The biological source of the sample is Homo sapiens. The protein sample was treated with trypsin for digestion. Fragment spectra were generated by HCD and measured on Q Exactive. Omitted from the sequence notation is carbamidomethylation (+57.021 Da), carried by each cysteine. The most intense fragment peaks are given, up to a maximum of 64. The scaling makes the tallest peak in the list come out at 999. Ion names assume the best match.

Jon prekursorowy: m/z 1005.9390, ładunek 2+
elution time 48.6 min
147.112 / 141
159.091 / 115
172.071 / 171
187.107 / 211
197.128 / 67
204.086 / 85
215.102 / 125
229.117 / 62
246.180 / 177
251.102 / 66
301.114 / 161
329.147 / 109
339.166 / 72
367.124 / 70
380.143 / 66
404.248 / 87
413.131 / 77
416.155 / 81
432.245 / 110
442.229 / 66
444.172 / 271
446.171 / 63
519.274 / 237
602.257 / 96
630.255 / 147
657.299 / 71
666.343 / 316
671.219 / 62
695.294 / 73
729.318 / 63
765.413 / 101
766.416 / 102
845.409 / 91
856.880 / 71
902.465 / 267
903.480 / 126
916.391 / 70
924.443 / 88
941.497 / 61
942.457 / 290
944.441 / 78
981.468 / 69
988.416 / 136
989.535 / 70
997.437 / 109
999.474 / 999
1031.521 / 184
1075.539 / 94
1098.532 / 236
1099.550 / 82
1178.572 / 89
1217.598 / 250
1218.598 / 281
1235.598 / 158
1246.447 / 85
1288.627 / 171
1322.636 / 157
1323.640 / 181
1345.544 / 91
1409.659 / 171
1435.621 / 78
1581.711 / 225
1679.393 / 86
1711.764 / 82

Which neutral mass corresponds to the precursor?
2009.863 Da, i.e. (m/z − 1.00728) × 2.

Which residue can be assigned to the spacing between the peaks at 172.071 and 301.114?
Measured gap 129.043 versus residue mass 129.043: a match to glutamate (E).

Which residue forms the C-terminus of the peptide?
Lysine, symbol K.

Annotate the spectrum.
147.112 is y(1) | 172.071 is b(2) | 229.117 is int. EV | 246.180 is y(2) | 301.114 is b(3) | 413.131 is b(4)-NH3 | 432.245 is y(4) | 519.274 is y(5) | 666.343 is y(6) | 671.219 is b(7)-H2O | 765.413 is y(7) | 902.465 is y(8) | 997.437 is prec-NH3++ | 1031.521 is y(9) | 1178.572 is y(10) | 1217.598 is y(11)-H2O | 1218.598 is y(11)-H2O isotope | 1235.598 is y(11) | 1246.447 is b(12) | 1322.636 is y(12) | 1323.640 is y(12) isotope | 1345.544 is b(13) | 1409.659 is y(13) | 1581.711 is y(15)

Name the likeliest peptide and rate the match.
* GNEEGDSSGFEHVFSGEVK, probability 0.99